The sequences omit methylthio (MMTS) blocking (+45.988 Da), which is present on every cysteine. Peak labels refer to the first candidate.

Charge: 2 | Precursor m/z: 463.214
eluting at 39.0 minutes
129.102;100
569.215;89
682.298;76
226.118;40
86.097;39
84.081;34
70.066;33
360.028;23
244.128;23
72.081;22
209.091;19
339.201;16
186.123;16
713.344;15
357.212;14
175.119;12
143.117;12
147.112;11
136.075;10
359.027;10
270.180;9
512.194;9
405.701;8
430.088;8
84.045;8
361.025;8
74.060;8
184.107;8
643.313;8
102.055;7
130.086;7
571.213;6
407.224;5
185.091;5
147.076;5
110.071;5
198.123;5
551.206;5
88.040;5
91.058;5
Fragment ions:
Imm-T 74.060
Imm-K-NH3 84.081
Imm-L/I 86.097
a1 88.040
y1 175.119
b2-H2O 226.118
b2 244.128
b3-H2O 339.201
b3 357.212
y7(2+) 405.701
y4 512.194
y5-H2O 551.206
y5 569.215
y6 682.298
Putative IDs:
1. DKLGTCSR 99%
Modified residues: only the fixed ones; Organism: Saccharomyces cerevisiae; Precursor neutral mass: 924.413 Da

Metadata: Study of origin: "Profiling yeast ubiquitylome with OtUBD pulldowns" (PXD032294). The biological source of the sample is Saccharomyces cerevisiae. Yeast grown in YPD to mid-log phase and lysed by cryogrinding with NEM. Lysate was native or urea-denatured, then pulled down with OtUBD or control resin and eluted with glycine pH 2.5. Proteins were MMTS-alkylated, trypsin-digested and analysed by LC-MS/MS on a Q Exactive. Recorded for this sample: material: whole cell lysate, affinity pulldown eluate; medium: YPD; time: mid-exponential phase. Peptides were generated by digestion with trypsin. Data were collected on Q Exactive.